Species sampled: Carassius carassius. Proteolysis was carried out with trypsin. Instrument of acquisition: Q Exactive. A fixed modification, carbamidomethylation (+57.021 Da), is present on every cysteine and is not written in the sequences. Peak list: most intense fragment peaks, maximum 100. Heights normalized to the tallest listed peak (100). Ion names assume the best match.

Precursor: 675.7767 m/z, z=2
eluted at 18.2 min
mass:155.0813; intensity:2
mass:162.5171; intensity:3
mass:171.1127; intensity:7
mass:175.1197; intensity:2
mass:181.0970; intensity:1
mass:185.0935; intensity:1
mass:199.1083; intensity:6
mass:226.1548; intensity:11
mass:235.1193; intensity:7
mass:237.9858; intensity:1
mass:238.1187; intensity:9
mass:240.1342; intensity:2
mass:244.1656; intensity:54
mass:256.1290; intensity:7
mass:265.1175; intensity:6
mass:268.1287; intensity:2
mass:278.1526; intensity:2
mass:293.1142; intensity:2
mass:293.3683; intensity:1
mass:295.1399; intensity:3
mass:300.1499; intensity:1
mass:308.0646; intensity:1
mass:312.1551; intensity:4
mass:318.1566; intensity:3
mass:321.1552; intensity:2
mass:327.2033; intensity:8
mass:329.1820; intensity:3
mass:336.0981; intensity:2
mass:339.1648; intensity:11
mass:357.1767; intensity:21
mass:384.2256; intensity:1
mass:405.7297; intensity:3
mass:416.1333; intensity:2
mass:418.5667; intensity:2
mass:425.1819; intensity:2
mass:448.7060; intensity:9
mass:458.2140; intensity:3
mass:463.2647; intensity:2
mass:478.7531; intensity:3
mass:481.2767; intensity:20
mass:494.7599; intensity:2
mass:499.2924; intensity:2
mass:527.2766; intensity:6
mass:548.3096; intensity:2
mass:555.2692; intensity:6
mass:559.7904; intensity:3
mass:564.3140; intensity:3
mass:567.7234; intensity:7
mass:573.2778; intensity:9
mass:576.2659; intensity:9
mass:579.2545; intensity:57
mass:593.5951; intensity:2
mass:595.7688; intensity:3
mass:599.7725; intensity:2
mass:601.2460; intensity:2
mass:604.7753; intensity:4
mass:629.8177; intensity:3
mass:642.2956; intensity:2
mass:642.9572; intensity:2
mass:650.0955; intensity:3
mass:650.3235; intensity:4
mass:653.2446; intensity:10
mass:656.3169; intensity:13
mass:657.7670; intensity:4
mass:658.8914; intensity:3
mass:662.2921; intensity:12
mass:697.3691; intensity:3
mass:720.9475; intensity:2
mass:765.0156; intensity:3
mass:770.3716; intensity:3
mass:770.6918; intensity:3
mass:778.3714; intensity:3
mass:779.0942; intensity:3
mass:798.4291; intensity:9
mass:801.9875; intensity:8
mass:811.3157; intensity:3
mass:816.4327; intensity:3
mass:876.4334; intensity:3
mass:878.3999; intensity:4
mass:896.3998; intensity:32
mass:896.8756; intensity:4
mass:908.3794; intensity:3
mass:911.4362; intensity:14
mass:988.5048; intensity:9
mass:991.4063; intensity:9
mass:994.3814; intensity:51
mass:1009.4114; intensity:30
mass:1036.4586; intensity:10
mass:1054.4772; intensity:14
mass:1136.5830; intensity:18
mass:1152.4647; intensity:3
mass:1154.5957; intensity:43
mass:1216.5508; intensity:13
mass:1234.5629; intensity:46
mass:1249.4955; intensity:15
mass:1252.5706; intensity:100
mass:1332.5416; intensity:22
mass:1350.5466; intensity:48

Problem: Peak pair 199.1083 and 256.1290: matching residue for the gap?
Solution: They sit 57.0207 apart, and that matches glycine (G) (residue mass 57.0215).

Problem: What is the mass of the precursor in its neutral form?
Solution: With 1.00728 as the proton mass, (m/z − 1.00728) × 2 = 1349.539 Da.

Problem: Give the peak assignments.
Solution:
244.1656  y(2)
425.1819  y(3)
579.2545  y(5)
994.3814  y(8)
1249.4955  y(11)
199.1083  b(2)
256.1290  b(3)
357.1767  b(4)
226.1548  y(2)-18
327.2033  y(3)-98
384.2256  y(4)-98
481.2767  y(5)-98
662.2921  y(6)-98
896.3998  y(8)-98
448.7060  y(8)-98^2
1054.4772  y(10)-98
567.7234  y(10)-18^2
576.2659  y(11)-98^2
181.0970  b(2)-18
238.1187  b(3)-18
339.1648  b(4)-18
573.2778  b(6)-18
1009.4114  b(10)-98
171.1127  a(2)
329.1820  a(4)
1350.5466  precursor
155.0813  internal-PG
235.1193  internal-PH
336.0981  internal-T(ph)PG
416.1333  internal-PHT(ph)

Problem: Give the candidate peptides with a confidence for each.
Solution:
1. TPGTPHT(ph)PGT(ph)PK: 99%

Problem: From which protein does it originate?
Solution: Microtubule-associated protein (LOC113053035, A0A6P6KM76, Carassius auratus), residues 1508 to 1519; it is shared, with other genes numbering 1.

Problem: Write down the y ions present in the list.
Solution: y2, y3, y5, y8 and y11.

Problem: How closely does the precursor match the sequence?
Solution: The error is -2.2 ppm relative to the theoretical m/z of 675.7782.